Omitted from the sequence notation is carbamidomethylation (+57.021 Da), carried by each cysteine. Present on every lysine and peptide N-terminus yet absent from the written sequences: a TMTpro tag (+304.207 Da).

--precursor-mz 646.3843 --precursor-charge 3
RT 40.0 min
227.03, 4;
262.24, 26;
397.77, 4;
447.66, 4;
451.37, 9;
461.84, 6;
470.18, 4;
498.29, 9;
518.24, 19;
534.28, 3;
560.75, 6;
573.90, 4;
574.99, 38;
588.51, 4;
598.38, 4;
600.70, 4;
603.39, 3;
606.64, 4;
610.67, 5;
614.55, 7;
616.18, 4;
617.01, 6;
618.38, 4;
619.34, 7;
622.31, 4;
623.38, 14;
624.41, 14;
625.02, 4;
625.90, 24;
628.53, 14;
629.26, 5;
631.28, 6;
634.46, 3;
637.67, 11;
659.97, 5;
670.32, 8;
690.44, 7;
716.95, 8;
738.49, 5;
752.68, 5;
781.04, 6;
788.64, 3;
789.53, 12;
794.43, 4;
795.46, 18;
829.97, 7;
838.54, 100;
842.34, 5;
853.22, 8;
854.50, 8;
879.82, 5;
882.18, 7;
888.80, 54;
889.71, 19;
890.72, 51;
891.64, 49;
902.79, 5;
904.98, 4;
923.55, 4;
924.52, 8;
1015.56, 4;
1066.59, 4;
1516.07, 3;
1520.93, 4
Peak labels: 262.24 -> y2 +SR, 619.34 -> y6, 690.44 -> y7 +A, 789.53 -> y8 +V, 1015.56 -> y10 +LI, 788.64 -> y12^2+ +KQ, 794.43 -> b2 +GK, 461.84 -> b3^2+ +Q, 518.24 -> b4^2+ +L, 574.99 -> b5^2+ +I, 624.41 -> b6^2+ +V, 659.97 -> b7^2+ +A, 716.95 -> b8^2+ +N, 752.68 -> b9^2+ +A, 781.04 -> b10^2+ +G, 838.54 -> b11^2+ +D, 882.18 -> b12^2+ +S
Hits:
1) GKQLIVANAGDSR	0.99
Modifications: only the fixed ones | Chemical formula: C71[13C]14H147N21[15N]4O25 | Calculated monoisotopic mass: 1936.1351 Da | Mass error: -2.1 ppm | Share of listed intensity explained: 38% | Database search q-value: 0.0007 | Source protein: Protein phosphatase 1G (PPM1G, O15355) | Location: 338-350 | Observed mass: 1936.131 Da | Order taken from the database: none

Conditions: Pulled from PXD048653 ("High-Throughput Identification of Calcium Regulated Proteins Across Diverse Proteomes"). Sample source (organism): Homo sapiens. Enzyme used for proteolysis: trypsin. The instrument in this experiment was Orbitrap Eclipse; ions were fragmented by CID. Fragment tolerance: 0.5 m/z.